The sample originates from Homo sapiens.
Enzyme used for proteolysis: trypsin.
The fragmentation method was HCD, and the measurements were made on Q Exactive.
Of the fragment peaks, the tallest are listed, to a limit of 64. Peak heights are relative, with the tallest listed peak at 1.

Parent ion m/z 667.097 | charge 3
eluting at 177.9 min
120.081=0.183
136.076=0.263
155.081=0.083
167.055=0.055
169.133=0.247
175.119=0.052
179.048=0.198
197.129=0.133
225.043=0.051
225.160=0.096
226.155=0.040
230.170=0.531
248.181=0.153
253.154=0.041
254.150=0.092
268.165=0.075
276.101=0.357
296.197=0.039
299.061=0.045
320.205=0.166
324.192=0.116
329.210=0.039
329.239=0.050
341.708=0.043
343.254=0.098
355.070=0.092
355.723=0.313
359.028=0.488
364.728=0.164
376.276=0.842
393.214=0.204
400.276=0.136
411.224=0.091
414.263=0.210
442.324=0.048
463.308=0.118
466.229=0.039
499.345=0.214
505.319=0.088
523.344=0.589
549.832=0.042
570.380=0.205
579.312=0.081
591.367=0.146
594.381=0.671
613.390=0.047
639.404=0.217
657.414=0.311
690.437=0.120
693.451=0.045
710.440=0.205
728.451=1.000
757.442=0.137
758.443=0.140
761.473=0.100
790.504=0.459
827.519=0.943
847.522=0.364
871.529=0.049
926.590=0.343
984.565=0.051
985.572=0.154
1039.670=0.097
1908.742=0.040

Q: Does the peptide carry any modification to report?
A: Yes, the peptide carries a TMT 6/10/11-plex tag on the N-terminus and a TMT 6/10/11-plex tag on K16.

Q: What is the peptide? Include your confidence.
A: [+229.1629]-VAVASAVVLLGPVAFK[+229.1629], 99%

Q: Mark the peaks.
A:
| m/z | ion |
|---|---|
| 120.08 | immonium F |
| 155.08 | int. GP |
| 169.13 | int. PV-CO |
| 197.13 | int. PV |
| 230.17 | tag ion |
| 254.15 | int. GPV |
| 268.17 | int. LGP |
| 329.24 | b1 |
| 376.28 | y1 |
| 400.28 | b2 |
| 499.35 | b3 |
| 523.34 | y2 |
| 570.38 | b4 |
| 594.38 | y3 |
| 639.40 | b5-H2O |
| 657.41 | b5 |
| 693.45 | y4 |
| 710.44 | b6-H2O |
| 728.45 | b6 |
| 790.50 | y5 |
| 827.52 | b7 |
| 847.52 | y6 |
| 926.59 | b8 |
| 1039.67 | b9 |

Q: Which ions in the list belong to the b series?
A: b1, b2, b3, b4, b5, b6, b7, b8 and b9.

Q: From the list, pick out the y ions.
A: y1, y2, y3, y4, y5 and y6.

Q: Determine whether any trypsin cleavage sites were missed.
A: Missed cleavages: none.

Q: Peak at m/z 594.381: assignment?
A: The annotation at m/z 594.381 is y3, which stands for the last 3 residues (AFK), charge 1+.